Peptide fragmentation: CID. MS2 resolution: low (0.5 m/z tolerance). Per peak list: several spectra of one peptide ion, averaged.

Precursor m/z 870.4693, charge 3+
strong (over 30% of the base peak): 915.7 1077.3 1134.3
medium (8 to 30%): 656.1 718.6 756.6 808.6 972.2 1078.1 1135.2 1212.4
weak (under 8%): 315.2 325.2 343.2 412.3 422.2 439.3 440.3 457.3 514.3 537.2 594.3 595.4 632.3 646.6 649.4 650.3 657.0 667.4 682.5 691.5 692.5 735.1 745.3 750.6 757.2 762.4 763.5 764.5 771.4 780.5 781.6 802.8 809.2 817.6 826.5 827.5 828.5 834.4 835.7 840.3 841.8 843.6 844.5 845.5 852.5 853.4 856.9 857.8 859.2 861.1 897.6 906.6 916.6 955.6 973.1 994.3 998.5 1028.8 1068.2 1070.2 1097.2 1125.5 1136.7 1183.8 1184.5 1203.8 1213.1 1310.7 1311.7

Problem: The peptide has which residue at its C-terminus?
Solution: Lysine, symbol K.

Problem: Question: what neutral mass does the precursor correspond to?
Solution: The value is 2608.386 Da, the product of (m/z − 1.00728) and 3.

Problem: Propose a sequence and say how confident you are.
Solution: SVGVNPIIVDFSAPGSATAPSKPAAQK
Match probability: 99%
Close rivals: -

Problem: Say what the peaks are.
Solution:
439.3  b5-H2O
457.3  b5
656.1  y14++
691.5  y15++
718.6  b15-H2O++ or y22+++
735.1  y16++
756.6  y23+++
763.5  b8-NH3
764.5  b8-NH3 isotope
780.5  b8
781.6  b8 isotope
808.6  y17++ or y25+++
826.5  y8
827.5  y8 isotope
915.7  y19++
972.2  y20++
1028.8  y21++
1077.3  y22++
1134.3  y23++
1183.8  y24++
1212.4  y25++
1310.7  y14
1311.7  y14 isotope

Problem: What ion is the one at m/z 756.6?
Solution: m/z: 756.6 | Ion: y23+++ | Description: the last 23 residues (NPIIVDFSAPGSATAPSKPAAQK), charge 3+

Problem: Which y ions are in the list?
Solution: y8, y14, y15, y16, y19, y20, y21, y22, y23, y24 and y25.

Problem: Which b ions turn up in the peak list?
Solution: b5 and b8.

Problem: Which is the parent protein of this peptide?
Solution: Putative proline--tRNA ligase C19C7.06 (prs1, O60155), residues 161 to 187.